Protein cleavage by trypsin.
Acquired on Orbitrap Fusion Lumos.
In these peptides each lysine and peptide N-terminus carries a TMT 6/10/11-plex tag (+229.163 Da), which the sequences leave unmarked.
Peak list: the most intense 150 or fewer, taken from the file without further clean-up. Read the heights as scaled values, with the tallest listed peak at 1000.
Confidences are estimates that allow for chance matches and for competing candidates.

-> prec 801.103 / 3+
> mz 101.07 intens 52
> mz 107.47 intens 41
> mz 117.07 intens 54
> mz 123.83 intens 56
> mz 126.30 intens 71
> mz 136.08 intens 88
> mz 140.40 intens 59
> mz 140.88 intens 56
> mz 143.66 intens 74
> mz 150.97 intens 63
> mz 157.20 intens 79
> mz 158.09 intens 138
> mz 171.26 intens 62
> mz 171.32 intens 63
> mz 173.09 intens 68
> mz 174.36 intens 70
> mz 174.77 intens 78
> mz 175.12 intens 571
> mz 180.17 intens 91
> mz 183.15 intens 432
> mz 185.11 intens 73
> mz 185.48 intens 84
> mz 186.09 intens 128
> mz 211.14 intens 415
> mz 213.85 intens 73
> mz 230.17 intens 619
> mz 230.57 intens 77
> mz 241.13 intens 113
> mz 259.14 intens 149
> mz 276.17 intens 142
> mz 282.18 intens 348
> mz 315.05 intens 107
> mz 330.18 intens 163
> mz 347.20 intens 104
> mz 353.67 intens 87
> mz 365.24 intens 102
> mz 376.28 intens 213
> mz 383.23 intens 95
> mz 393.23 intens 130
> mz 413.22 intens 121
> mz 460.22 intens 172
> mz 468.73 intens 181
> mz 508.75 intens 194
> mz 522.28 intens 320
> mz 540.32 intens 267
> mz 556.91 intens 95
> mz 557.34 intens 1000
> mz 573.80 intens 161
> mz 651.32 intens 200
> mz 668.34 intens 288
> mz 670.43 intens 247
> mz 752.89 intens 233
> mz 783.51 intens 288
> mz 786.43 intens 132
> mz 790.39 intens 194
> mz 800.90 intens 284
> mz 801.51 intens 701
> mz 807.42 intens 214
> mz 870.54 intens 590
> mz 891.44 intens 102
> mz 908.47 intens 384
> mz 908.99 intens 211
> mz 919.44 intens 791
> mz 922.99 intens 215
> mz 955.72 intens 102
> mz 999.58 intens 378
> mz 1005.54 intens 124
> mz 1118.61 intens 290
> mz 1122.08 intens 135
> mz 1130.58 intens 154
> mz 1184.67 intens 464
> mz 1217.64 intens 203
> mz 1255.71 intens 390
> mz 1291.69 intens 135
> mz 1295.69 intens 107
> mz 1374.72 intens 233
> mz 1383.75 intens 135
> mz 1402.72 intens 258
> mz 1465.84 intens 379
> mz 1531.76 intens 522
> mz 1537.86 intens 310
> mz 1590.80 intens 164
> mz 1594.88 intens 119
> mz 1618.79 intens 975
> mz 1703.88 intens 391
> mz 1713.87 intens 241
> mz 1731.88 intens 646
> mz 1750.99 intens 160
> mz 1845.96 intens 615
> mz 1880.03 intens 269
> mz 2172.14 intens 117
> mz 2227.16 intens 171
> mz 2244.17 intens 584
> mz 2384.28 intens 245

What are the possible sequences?
- YEEREPLAGQESLLPLATR: very high, 99%

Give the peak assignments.
mz,ion
101.07,imm. Q
136.08,imm. Y
158.09,y1-NH3
173.09,internal AT
175.12,y1
183.15,internal PL-CO
186.09,internal GQ
211.14,internal PL
230.17,tag ion
259.14,y2-NH3
276.17,y2
282.18,internal PLA
330.18,y3-NH3
347.20,y3
365.24,a1
383.23,internal PLAT
393.23,b1
460.22,b5-NH3^2
468.73,b5^2
508.75,b6-NH3^2
522.28,b2
540.32,y5-NH3
557.34,y5
573.80,b7^2
651.32,b3
670.43,y6
783.51,y7
790.39,b4-NH3
807.42,b4
870.54,y8
919.44,b5-NH3
922.99,b14^2
999.58,y9
1184.67,y11
1217.64,b8
1255.71,y12
1374.72,a10
1402.72,b10
1465.84,y14
1531.76,b11
1590.80,a12
1594.88,y15
1618.79,b12
1703.88,a13
1713.87,b13-H2O
1731.88,b13
1750.99,y16
1880.03,y17

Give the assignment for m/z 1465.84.
The identity of the m/z 1465.84 peak is y14: the last 14 residues (PLAGQESLLPLATR), charge 1+.

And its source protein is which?
Tankyrase 1 binding protein 1 (TNKS1BP1, A0A8P0NAH8), residues 607 to 625 (other genes whose proteins hold it: 1).

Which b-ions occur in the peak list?
b1, b2, b3, b4, b5, b7, b8, b10, b11, b12, b13 and b14.